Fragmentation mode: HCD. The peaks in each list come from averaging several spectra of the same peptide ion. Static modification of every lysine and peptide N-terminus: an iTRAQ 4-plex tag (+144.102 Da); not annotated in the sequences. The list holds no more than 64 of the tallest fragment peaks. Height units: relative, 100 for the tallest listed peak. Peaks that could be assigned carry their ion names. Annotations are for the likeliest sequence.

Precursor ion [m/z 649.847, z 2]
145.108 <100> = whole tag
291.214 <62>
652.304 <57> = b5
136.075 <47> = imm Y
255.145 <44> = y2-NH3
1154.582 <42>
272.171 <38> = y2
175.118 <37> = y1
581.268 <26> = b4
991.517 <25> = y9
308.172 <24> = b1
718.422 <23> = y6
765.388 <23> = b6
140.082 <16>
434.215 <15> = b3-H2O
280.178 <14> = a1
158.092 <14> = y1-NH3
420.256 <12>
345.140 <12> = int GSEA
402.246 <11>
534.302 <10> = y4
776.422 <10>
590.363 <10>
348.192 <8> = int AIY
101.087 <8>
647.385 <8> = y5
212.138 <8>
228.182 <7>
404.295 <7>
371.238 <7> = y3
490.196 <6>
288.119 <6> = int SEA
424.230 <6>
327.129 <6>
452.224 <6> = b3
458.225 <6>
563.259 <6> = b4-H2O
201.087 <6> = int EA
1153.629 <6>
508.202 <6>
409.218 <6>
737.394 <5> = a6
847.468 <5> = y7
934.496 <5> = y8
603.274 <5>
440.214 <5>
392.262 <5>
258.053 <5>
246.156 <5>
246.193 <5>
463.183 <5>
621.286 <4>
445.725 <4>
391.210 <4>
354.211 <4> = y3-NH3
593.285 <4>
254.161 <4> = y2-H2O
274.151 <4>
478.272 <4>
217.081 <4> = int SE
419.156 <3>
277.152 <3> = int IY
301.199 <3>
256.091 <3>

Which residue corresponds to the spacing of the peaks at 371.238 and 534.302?
Spacing 163.064 -> tyrosine (Y), residue mass 163.063.

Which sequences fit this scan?
1) YGSEAIYVPR (confidence 99%)

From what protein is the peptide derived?
Carotenoid 9,10(9',10')-cleavage dioxygenase 1 (CCD1, O65572), residues 463 to 472.

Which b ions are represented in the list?
b1, b3, b4, b5 and b6.